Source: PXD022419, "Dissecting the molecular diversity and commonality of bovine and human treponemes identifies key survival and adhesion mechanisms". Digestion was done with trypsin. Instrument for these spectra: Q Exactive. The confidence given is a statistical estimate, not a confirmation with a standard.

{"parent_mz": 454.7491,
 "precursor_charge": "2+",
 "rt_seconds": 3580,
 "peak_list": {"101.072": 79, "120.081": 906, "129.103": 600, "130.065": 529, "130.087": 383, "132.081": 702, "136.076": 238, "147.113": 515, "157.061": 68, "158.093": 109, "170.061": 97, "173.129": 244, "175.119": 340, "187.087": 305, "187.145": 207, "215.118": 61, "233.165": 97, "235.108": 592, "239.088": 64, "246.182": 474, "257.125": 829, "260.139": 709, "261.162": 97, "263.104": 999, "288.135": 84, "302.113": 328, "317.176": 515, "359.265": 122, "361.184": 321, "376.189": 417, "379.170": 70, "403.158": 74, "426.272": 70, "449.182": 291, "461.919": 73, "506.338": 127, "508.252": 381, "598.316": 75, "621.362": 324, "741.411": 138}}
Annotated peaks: 147.113 y1+ +K | 246.182 y2+ +V | 359.265 y3+ +L | 506.338 y4+ +F | 621.362 y5+ +D | 288.135 b2+ +TW | 403.158 b3+ +D | 129.103 y1-H2O+ | 130.087 y1-NH3+ | 260.139 a2+ | 376.189 internal DFL | 449.182 internal WDF | 120.081 Imm-F
Proposed peptides: {"TWDFLVK": 0.99}
Molecular formula: C45H65N9O11
Mass error: +3.6 ppm
Cleavages seen: 5 of 6
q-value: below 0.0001
Neutral mass: 907.484 Da
Order taken from the database: T1-W2